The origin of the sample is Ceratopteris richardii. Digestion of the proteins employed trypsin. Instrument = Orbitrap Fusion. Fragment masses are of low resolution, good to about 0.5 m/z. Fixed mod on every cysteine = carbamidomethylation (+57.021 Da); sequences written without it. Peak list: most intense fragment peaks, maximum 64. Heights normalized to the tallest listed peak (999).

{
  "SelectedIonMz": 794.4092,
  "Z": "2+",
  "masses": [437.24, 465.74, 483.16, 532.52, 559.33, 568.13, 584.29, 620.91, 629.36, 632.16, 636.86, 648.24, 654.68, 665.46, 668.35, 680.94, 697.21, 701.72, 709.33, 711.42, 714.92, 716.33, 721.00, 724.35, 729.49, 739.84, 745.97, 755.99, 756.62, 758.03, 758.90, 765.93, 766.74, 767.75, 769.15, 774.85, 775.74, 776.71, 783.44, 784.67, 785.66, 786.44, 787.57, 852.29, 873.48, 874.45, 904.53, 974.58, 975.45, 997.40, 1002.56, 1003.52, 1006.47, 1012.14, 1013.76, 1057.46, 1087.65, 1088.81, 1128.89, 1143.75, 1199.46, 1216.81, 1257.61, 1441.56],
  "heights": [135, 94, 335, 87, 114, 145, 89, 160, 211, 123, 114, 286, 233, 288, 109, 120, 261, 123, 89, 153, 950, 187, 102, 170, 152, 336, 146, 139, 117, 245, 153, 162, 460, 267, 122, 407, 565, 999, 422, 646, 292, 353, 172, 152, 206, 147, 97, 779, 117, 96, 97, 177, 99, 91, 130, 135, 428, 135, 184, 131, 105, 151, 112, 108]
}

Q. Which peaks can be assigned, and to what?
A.
729.49 y7
786.44 y8 +G
873.48 y9 +S
437.24 y9^2+
974.58 y10 +T
1087.65 y11 +L
665.46 y13^2+ +LE
1057.46 b10
711.42 y7-18
483.16 b4-18
787.57 y8 13C
874.45 y9 13C
975.45 y10 13C
1088.81 y11 13C

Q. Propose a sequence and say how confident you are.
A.
1. EELELTSGPTLEAAK, 99%

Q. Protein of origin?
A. Large ribosomal subunit protein uL18c (KP509_13G022200, A0A8T2TE13), residues 111 to 125.

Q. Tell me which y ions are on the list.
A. y7, y8, y9, y10, y11 and y13.

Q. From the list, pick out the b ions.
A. b10.

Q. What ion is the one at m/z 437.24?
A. The ion at m/z 437.24 is y9^2+, corresponding to the last 9 residues (SGPTLEAAK), charge 2+.